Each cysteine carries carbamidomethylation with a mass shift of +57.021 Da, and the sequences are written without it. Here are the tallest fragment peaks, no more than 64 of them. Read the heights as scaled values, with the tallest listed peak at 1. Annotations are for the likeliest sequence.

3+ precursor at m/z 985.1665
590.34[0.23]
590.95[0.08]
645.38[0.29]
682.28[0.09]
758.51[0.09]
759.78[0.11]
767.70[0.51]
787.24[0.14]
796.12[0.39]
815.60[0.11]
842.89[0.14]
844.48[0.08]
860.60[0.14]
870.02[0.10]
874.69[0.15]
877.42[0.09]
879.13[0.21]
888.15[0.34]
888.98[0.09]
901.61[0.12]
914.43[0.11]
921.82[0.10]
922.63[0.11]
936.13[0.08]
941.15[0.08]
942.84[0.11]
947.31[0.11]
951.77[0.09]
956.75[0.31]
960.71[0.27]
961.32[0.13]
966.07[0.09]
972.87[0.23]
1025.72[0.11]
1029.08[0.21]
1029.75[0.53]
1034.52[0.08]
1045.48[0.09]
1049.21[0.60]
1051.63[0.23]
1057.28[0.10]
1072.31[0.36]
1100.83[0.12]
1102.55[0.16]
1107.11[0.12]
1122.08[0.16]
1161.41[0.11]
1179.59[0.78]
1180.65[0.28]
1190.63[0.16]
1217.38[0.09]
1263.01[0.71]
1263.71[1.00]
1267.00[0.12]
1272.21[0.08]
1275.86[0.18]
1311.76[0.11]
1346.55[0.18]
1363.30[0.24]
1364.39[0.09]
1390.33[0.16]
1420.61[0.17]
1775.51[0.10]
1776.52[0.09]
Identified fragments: 645.38: y7 | 1025.72: y11 | 1179.59: y13 | 590.34: y13++ | 767.70: y17++ | 796.12: y18++ | 1029.08: y23++ | 1122.08: y25++ | 1263.01: y28++ | 682.28: b15++ | 1420.61: b16 | 759.78: b17++ | 844.48: b19++ | 888.15: b20++ | 1190.63: b27++ | 1275.86: b29++ | 1390.33: b32++ | 758.51: y8 or y17-H2O++ | 815.60: y9 or b18++ | 1346.55: b15-NH3 or y30-H2O++ | 1180.65: y13 isotope
ID: GDAGQPGEKGPP(ox)GAQGPP(ox)GSPGPLGIAGLTGAR - 50% / GDAGQP(ox)GEKGPPGAQGPP(ox)GSPGPLGIAGLTGAR - 15% / GDAGQPGEKGP(ox)PGAQGPP(ox)GSPGPLGIAGLTGAR - 10% / something else - 25%
Neutral mass: 2952.478 Da

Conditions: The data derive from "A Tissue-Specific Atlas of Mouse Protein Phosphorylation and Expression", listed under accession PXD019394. Origin (species): Mus musculus. Sample conditions: run type: fraction series; material: testis; extract: phosphopeptides, SCX-IMAC enrichment; fraction: 10. The digesting enzyme was trypsin. Data were collected with CID fragmentation on LTQ Orbitrap. Fragments were measured at unit resolution, so match them within 0.5 m/z.